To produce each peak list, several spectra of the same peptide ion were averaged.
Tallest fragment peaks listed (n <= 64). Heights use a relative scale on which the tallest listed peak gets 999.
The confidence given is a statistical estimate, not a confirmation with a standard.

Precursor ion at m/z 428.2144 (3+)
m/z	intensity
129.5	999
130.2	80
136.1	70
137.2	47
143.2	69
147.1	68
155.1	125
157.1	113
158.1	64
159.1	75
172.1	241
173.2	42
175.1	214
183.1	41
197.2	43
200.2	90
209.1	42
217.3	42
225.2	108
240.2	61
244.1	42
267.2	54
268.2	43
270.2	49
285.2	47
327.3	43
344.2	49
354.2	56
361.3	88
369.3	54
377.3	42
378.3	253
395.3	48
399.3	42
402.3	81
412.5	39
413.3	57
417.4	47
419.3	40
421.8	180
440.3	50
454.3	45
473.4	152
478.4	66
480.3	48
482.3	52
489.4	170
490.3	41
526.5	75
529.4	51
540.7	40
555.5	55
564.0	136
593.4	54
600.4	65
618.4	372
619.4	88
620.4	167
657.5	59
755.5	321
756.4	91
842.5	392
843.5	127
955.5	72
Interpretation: GVGNLSHEQWR, probability 99%
Molecular formula: C55H83N19O17
Monoisotopic mass: 1281.6214 Da
Matched intensity: 43%
Residues the ladder does not order: G1-V2, G3-N4
Ions assigned: b2 (157.1); imm. W (159.1); y1 (175.1); y2-NH3 (344.2); y2 (361.3); y5++ (378.3); y6++ (421.8); y7++ (478.4); y3 (489.4); y3 isotope (490.3); y9++ (564.0); y4-H2O (600.4); y4 (618.4); y4 isotope (619.4); y5 (755.5); y5 isotope (756.4); y6 (842.5); y6 isotope (843.5); y7 (955.5)

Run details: The sample is from Zea mays. MS/MS fragmentation: HCD. Low-resolution MS/MS; allow 0.5 m/z on fragment masses.